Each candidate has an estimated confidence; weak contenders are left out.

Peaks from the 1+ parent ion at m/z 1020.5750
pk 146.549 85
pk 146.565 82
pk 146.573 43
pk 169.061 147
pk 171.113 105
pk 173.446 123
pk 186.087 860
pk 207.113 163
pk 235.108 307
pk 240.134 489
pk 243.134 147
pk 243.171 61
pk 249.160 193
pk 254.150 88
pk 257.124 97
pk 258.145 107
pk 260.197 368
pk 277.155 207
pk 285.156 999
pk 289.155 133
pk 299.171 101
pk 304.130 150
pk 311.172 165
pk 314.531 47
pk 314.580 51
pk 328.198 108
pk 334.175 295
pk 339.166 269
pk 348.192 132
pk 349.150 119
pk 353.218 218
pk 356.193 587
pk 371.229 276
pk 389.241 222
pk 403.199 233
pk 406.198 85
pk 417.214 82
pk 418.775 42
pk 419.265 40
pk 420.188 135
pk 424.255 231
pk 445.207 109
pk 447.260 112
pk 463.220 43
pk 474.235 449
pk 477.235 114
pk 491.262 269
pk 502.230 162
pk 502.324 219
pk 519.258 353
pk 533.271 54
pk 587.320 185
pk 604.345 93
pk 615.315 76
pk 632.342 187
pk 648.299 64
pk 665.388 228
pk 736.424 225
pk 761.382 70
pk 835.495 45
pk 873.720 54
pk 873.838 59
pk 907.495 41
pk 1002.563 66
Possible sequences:
- GQVAYLEKL (confidence 99%)
PTMs: none; Chemical formula: C47H77N11O14; Calculated monoisotopic mass: 1019.5651 Da; Share of listed intensity explained: 71%; Bonds covered: 6 of 8; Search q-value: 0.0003; Precursor neutral mass: 1019.568 Da
Annotated peaks: 260.197 [y2], 389.241 [y3], 502.324 [y4], 665.388 [y5], 736.424 [y6], 835.495 [y7], 186.087 [b2], 285.156 [b3], 356.193 [b4], 519.258 [b5], 632.342 [b6], 761.382 [b7], 371.229 [y3-H2O], 339.166 [b4-NH3], 502.230 [b5-NH3], 615.315 [b6-NH3], 328.198 [a4], 491.262 [a5], 604.345 [a6], 1002.563 [p-H2O], 171.113 [internal VA], 207.113 [internal AY-CO], 235.108 [internal AY], 240.134 [internal EK-H2O], 243.134 [internal LE], 249.160 [internal YL-CO], 258.145 [internal EK], 277.155 [internal YL], 299.171 [internal QVA], 334.175 [internal VAY], 348.192 [internal AYL], 406.198 [internal YLE], 447.260 [internal VAYL], 477.235 [internal AYLE]

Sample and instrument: Organism: Homo sapiens. Data were acquired on peptides that had not been treated with a protease. Acquired on Orbitrap Fusion.